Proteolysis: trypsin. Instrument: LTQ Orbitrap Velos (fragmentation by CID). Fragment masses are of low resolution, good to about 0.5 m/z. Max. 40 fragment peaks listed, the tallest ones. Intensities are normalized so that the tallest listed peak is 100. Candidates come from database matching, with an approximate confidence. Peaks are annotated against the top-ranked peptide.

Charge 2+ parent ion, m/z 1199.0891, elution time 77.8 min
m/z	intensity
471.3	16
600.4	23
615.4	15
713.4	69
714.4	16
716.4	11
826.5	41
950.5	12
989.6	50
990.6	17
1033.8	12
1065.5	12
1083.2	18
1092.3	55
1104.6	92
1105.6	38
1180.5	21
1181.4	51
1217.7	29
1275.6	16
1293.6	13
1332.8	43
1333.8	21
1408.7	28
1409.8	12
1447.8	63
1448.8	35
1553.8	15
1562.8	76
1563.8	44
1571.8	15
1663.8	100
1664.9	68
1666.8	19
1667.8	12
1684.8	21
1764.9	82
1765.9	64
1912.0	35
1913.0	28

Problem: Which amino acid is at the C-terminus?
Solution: Lysine [K].

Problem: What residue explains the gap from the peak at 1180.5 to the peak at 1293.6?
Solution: The spacing of 113.1 matches leucine or isoleucine (L/I), whose residue mass is 113.1.

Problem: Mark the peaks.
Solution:
471.3	y4
600.4	y5
615.4	b6-H2O
713.4	y6
714.4	y6 isotope
716.4	b7-H2O
826.5	y7
950.5	b9
989.6	y8
990.6	y8 isotope
1065.5	b10
1083.2	y19-H2O++
1092.3	y19++
1104.6	y9
1105.6	y9 isotope
1180.5	b11
1217.7	y10
1275.6	b12-H2O
1293.6	b12
1332.8	y11
1333.8	y11 isotope
1408.7	b13
1409.8	b13 isotope
1447.8	y12
1448.8	y12 isotope
1553.8	b14-H2O
1562.8	y13
1563.8	y13 isotope
1571.8	b14
1663.8	y14
1664.9	y14 isotope
1666.8	b15-H2O
1667.8	b15-H2O isotope
1684.8	b15
1764.9	y15
1765.9	y15 isotope
1912.0	y16
1913.0	y16 isotope

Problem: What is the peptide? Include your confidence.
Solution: LTVGDFTTDDDIDYILENLPK
Conf.: 99%